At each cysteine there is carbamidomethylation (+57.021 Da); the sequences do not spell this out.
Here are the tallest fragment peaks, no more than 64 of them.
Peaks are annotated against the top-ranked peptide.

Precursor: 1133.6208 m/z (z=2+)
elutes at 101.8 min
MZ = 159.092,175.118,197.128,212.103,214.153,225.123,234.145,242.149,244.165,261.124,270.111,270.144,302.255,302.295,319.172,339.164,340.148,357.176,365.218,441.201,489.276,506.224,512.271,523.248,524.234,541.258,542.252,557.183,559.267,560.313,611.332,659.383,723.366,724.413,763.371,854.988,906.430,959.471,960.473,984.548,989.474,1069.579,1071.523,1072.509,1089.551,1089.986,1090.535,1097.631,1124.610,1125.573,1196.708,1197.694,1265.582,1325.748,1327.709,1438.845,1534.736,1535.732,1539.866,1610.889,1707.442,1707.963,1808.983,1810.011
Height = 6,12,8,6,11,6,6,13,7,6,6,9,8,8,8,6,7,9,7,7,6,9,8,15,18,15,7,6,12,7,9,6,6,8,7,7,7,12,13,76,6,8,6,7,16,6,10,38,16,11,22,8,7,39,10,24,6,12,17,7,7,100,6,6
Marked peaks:
y1+ +R	175.118
y3+ +SG	319.172
y5+ +AV	489.276
y6+ +A	560.313
y7+ +V	659.383
y10+ +PEV	984.548
y11+ +L	1097.631
y12+ +V	1196.708
y13+ +E	1325.748
y14+ +I	1438.845
y15+ +T	1539.866
y16+ +A	1610.889
y17+ +P	1707.963
y18+ +T	1808.983
y21++ +LDT	1069.579
b2+ +QL	242.149
b3+ +D	357.176
b5+ +TT	559.267
b2-NH3+	225.123
b3-H2O+	339.164
b3-NH3+	340.148
b4-NH3+	441.201
b5-H2O+	541.258
b5-NH3+	542.252
a2+	214.153
precursor-H2O++	1124.610
TPA internal	270.144
PATIE internal	512.271
Possible sequences: {"QLDTTPATIEVLPEVVAAVSGR": 0.99}
Modified residues: none | Calculated mass: 2265.2216 Da | Precursor error: +2.4 ppm | Matched intensity: 63% | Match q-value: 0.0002 | Protein: Glycolate Oxidase (GOX, D8LDI6) | Protein positions: 288-309 | Protein's organism: Ectocarpus siliculosus | Measured neutral mass: 2265.227 Da

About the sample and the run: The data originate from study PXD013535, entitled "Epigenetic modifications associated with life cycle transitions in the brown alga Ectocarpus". Source species: Ectocarpus siliculosus. Experimental condition: strain: Ec32; material: histones from isolated nuclei; extract: acid-extracted histones, SDS-PAGE gel band, protease digest. The digest was prepared with trypsin. Data were collected with HCD fragmentation on Q Exactive HF-X.